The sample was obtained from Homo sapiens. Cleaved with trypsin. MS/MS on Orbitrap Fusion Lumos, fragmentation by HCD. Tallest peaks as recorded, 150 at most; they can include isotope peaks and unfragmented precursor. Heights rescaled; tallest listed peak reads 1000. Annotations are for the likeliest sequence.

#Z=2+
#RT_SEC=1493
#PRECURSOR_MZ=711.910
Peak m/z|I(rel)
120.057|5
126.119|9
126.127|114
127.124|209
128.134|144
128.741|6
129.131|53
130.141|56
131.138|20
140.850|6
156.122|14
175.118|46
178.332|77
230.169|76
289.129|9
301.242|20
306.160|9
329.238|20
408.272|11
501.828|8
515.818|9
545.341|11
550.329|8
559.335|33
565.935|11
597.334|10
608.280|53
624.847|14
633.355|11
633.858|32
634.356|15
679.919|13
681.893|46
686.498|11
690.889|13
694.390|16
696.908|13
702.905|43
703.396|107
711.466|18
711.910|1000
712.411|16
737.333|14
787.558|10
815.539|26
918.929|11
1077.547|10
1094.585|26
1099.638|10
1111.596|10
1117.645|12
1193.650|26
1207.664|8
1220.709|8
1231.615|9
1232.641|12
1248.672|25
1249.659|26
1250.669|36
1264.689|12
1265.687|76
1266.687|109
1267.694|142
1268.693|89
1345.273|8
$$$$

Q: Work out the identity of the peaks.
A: 175.12 y(1), 306.16 y(2), 608.28 y(6), 737.33 y(7), 1094.59 y(8), 329.24 b(1), 686.50 b(2), 815.54 b(3), 515.82 b(6)²⁺, 1117.65 b(7), 559.34 b(7)²⁺, 624.85 b(8)²⁺, 289.13 y(2)-NH3, 1077.55 y(8)-NH3, 1099.64 b(7)-H2O, 550.33 b(7)-H2O²⁺, 301.24 a(1), 702.91 p-H2O²⁺, 703.40 p-NH3²⁺, 711.91 p²⁺, 230.17 cleaved tag, 126.12 reporter, 126.13 reporter, 127.12 reporter, 128.13 reporter, 129.13 reporter, 130.14 reporter, 131.14 reporter, 712.41 p²⁺ 13C

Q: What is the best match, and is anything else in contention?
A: [TMT6plex]-VK[TMT6plex]EAGSSMR
Estimated confidence: almost certain
Lower-ranked matches: none found

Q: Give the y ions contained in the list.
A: y1, y2, y6, y7 and y8.

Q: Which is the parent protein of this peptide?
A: RRP15-like protein (RRP15, Q9Y3B9), residues 188 to 196.